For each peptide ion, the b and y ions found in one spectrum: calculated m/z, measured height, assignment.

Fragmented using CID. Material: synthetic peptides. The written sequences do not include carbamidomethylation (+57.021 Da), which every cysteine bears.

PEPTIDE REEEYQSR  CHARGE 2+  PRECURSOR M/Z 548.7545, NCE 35
{175.119, 240} = y1
{262.151, 120} = y2
{286.151, 200} = b2
{390.210, 190} = y3
{415.194, 659} = b3
{470.704, 999} = y7²⁺
{544.236, 270} = b4
{553.273, 130} = y4
{682.315, 150} = y5
{707.299, 290} = b5
{811.358, 340} = y6
{835.358, 390} = b6
{922.390, 140} = b7
{940.401, 60} = y7

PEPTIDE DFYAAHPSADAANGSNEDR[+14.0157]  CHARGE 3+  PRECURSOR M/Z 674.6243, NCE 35
{217.106, 10} = y3²⁺
{263.103, 240} = b2
{304.162, 150} = y2
{317.643, 10} = y5²⁺
{346.154, 30} = y6²⁺
{353.153, 20} = b6²⁺
{401.680, 10} = b7²⁺
{403.175, 420} = y7²⁺
{426.166, 190} = b3
{433.204, 150} = y3
{438.694, 120} = y8²⁺
{474.212, 50} = y9²⁺
{480.714, 10} = b9²⁺
{497.203, 120} = b4
{531.726, 30} = y10²⁺
{538.228, 150} = b10²⁺
{547.247, 500} = y4
{567.245, 10} = y11²⁺
{568.240, 100} = b5
{573.746, 569} = b11²⁺
{609.265, 999} = b12²⁺
{610.761, 80} = y12²⁺
{634.279, 470} = y5
{659.287, 130} = y13²⁺
{666.286, 430} = b13²⁺
{691.301, 999} = y6
{694.797, 330} = b14²⁺
{705.299, 150} = b6
{727.816, 80} = y14²⁺
{738.313, 250} = b15²⁺
{763.335, 140} = y15²⁺
{795.334, 90} = b16²⁺
{798.854, 290} = y16²⁺
{802.352, 20} = b7
{805.344, 749} = y7
{859.856, 310} = b17²⁺
{876.381, 130} = y8
{880.385, 659} = y17²⁺
{889.384, 70} = b8
{917.369, 90} = b18²⁺
{947.418, 20} = y9
{960.421, 80} = b9
{1075.448, 170} = b10
{1146.485, 300} = b11
{1217.522, 340} = b12
{1220.514, 10} = y12
{1331.565, 30} = b13

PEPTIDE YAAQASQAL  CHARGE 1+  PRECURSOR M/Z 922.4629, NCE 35
{306.145, 20} = b3
{418.230, 10} = y4
{434.203, 70} = b4
{489.267, 40} = y5
{505.241, 180} = b5
{592.273, 230} = b6
{617.325, 120} = y6
{688.362, 170} = y7
{720.331, 659} = b7
{791.368, 999} = b8

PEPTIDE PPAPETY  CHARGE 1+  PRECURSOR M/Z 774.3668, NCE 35
{266.150, 230} = b3
{283.129, 120} = y2
{363.203, 30} = b4
{412.171, 20} = y3
{492.245, 400} = b5
{509.224, 999} = y4
{580.261, 170} = y5
{593.293, 500} = b6
{677.314, 410} = y6